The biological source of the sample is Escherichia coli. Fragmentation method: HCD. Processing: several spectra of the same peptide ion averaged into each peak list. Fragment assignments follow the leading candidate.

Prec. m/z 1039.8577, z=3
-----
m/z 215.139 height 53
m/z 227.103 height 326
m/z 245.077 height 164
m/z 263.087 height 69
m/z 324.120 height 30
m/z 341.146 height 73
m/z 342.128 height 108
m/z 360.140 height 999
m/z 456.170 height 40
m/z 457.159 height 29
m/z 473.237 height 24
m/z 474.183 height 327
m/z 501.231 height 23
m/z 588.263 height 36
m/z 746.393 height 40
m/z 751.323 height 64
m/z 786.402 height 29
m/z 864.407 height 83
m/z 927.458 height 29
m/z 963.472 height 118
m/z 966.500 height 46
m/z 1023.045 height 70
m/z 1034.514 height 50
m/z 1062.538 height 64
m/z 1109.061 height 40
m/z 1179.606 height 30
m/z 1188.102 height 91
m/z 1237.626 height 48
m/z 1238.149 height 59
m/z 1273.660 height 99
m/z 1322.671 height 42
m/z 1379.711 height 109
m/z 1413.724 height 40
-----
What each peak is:
- y2, 263.087
- y3, 360.140
- y4, 474.183
- b5, 473.237
- b6, 588.263
- b7, 751.323
- b8, 864.407
- b9, 963.472
- b10, 1062.538
- b14^2, 746.393
- b18^2, 966.500
- b19^2, 1023.045
- b21^2, 1109.061
- b23^2, 1188.102
- b24^2, 1237.626
- b26^2, 1322.671
- b27^2, 1379.711
- y2-18, 245.077
- y3-18, 342.128
- y4-18, 456.170
- y4-17, 457.159
- b15-17^2, 786.402
- b23-17^2, 1179.606
- int. TL, 215.139
- int. PE, 227.103
- int. NPE, 341.146
Possible identities:
#1 TADGKDYLVVATTRPETLLGDTGVAVNPED | secure, 99%
Modifications: none; Calculated mass: 3116.5514 Da; Share of listed intensity explained: 90%; Protein match: Valine--tRNA ligase (valS, P07118); Organism: Escherichia coli; Order taken from the database: T1-K5, A11-R14, P15-L18, G20-D21, T22-G23, A25-V26, E29-D30